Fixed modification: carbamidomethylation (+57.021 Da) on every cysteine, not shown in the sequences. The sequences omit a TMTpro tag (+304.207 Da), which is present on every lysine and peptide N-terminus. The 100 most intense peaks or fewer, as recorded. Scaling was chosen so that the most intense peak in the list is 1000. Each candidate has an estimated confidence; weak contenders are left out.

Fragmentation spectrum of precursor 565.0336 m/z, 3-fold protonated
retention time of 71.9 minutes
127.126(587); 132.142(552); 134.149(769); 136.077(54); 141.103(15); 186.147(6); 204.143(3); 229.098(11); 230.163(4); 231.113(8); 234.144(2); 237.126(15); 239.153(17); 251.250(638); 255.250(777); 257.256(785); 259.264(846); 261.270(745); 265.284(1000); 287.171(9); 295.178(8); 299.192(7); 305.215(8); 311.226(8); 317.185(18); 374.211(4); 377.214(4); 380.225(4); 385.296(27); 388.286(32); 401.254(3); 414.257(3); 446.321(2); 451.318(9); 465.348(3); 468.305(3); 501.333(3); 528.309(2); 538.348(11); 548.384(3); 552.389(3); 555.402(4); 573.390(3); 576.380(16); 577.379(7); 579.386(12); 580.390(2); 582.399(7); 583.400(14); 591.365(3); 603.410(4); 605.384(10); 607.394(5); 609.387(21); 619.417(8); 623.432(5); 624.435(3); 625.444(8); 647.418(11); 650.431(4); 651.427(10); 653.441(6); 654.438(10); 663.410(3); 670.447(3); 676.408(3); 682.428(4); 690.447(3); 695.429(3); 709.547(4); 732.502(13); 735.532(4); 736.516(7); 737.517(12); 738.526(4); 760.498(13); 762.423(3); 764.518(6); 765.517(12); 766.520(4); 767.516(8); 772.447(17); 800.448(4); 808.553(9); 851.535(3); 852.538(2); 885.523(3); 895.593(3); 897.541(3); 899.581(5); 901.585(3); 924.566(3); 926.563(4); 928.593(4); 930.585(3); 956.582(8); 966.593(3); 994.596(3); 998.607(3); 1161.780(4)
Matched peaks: reporter (127.126) | reporter (132.142) | reporter (134.149) | immonium Y (136.077) | cleaved tag (305.215) | y1 (451.318) | y2 (538.348) | y3 (609.387) | b1 (737.517) | b1 13C (738.526) | y4 (772.447) | b2 (808.553) | y5 (885.523) | y6 (956.582)
Call: KAIYASK
Reliability: possible, 45%
Other contenders: KALYASK (possible, 45%)
I/L variants: identical fragment masses.
Precursor neutral mass: 1692.079 Da

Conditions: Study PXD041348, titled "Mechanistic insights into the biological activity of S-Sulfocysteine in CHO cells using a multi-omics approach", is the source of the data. The sample comes from Cricetulus griseus. The sample: run type: fraction series; strain: CHO-K1 GS; material: cells; extract: tryptic peptides, high pH reversed-phase fraction; fraction: fraction 4. Cleavage enzyme: trypsin. Analysis was carried out on timsTOF Pro.